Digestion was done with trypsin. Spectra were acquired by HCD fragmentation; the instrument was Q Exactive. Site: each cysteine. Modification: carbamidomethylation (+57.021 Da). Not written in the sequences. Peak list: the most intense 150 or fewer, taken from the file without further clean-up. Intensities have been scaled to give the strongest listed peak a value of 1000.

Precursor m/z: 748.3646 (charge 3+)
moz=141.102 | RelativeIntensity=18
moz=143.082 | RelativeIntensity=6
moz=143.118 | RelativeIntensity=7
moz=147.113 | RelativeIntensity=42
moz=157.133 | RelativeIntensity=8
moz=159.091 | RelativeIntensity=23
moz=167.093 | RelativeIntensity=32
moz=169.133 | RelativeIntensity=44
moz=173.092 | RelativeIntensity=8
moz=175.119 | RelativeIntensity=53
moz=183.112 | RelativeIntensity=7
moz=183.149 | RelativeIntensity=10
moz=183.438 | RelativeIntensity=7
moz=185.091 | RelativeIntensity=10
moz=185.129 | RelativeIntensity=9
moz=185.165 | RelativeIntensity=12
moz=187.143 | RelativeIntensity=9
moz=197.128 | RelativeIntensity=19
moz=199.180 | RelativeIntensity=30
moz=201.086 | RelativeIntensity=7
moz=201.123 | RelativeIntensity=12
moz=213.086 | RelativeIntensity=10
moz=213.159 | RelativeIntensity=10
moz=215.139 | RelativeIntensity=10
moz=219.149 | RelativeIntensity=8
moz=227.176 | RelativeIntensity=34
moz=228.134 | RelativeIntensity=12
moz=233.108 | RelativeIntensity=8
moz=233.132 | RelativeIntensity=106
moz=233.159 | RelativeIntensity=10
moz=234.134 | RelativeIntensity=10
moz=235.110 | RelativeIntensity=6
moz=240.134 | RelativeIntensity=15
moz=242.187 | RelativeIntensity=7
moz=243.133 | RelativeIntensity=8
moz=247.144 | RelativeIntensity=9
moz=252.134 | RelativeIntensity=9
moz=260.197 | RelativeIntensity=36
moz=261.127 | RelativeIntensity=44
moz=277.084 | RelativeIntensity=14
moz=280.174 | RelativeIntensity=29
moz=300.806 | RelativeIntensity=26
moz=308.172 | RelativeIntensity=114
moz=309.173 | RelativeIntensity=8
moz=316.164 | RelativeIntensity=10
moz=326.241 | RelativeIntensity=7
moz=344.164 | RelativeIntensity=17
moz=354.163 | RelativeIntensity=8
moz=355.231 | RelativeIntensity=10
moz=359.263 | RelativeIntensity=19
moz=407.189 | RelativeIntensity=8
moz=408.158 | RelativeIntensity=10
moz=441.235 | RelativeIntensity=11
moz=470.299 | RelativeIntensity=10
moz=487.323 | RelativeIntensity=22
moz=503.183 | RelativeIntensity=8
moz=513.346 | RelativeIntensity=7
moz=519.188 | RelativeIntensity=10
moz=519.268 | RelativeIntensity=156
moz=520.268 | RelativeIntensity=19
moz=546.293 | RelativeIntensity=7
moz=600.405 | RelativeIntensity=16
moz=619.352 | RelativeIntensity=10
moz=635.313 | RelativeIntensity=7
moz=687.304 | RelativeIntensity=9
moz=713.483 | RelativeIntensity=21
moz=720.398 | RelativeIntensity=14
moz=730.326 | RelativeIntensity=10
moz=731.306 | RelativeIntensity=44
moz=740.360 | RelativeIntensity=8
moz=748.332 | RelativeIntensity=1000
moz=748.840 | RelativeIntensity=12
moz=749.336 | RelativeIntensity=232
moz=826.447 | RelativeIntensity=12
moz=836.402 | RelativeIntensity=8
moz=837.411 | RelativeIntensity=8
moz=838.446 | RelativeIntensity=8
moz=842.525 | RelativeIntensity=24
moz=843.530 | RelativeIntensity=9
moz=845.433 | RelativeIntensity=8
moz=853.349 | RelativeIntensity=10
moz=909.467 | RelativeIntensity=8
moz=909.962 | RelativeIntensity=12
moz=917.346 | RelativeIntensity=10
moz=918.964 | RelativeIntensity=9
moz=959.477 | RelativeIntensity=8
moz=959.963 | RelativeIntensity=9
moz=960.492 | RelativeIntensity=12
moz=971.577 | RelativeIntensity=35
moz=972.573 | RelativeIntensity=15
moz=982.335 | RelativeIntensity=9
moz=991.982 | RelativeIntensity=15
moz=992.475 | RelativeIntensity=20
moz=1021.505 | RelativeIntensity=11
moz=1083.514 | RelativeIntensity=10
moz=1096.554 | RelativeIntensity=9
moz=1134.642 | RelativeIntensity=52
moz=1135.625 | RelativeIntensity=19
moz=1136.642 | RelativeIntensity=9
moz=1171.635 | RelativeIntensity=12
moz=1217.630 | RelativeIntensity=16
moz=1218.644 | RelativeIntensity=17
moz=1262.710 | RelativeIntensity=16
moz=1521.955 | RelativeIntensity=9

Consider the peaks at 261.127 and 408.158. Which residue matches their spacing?
The residue mass of methionine (M) with oxidation is 147.035, which matches the gap of 147.031.

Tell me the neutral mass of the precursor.
From (m/z − 1.00728) × 3 we get 2242.072 Da.

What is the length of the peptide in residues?
Length: 18 residues.

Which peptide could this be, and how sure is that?
M(ox)LM(ox)EEDAEKYEELLQVIK
Estimated confidence: very high

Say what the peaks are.
147.113 y1, 197.128 b2-CH4SO, 233.132 a2, 234.134 a2+i, 242.187 y2-H2O, 260.197 y2, 261.127 b2, 344.164 b3-CH4SO, 355.231 internal-LLQ, 359.263 y3, 408.158 b3, 470.299 y4-NH3, 487.323 y4, 519.188 b4-H2O, 600.405 y5, 713.483 y6, 842.525 y7, 843.530 y7+i, 845.433 y14-NH3²⁺, 909.467 y15-H2O²⁺, 909.962 y15-NH3²⁺, 971.577 y8, 972.573 y8+i, 991.982 y16²⁺, 992.475 y16²⁺+i, 1134.642 y9, 1262.710 y10

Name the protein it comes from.
NADPH-dependent 3-demethoxyubiquinone 3-hydroxylase, mitochondrial (Coq7, Q63619), residues 155 to 172.